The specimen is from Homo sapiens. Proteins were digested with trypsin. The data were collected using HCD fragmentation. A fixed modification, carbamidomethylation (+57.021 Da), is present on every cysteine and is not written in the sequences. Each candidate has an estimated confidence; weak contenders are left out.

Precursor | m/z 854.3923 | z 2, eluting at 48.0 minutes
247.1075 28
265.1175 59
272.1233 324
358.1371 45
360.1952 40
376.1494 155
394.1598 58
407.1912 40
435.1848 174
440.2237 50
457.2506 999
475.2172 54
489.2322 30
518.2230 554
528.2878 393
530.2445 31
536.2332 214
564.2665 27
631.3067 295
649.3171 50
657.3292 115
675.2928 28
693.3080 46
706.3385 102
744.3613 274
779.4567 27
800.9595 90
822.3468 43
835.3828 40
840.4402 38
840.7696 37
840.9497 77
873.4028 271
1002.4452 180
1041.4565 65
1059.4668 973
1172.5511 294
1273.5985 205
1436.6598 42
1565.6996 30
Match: (+43.01)-VEYTLGEESEAPGQR (99%)
Mods: carbamylation on the N-terminus
Elemental formula: C71H110N20O29
Monoisotopic mass: 1706.7748 Da
Protein match: Eukaryotic translation initiation factor 4 gamma 1 (EIF4G1, Q04637)
Residues: 1422-1436
Residues whose order the peaks leave open: G13-R15
Fragment matches:
247.1075 28 internal YT-H2O
265.1175 59 internal YT
272.1233 324 b2
358.1371 45 unknown
360.1952 40 y3
376.1494 155 internal EYT-H2O
394.1598 58 internal EYT
407.1912 40 a3
435.1848 174 b3
440.2237 50 y4-NH3
457.2506 999 y4
475.2172 54 unknown
489.2322 30 unknown
518.2230 554 b4-H2O
528.2878 393 y5
530.2445 31 unknown
536.2332 214 b4
564.2665 27 unknown
631.3067 295 b5-H2O
649.3171 50 b5
657.3292 115 y6
675.2928 28 unknown
693.3080 46 unknown
706.3385 102 b6
744.3613 274 y7
779.4567 27 unknown
800.9595 90 unknown
822.3468 43 unknown
835.3828 40 b7
840.4402 38 unknown
840.7696 37 unknown
840.9497 77 unknown
873.4028 271 y8
1002.4452 180 y9
1041.4565 65 y10-H2O
1059.4668 973 y10
1172.5511 294 y11
1273.5985 205 y12
1436.6598 42 y13
1565.6996 30 y14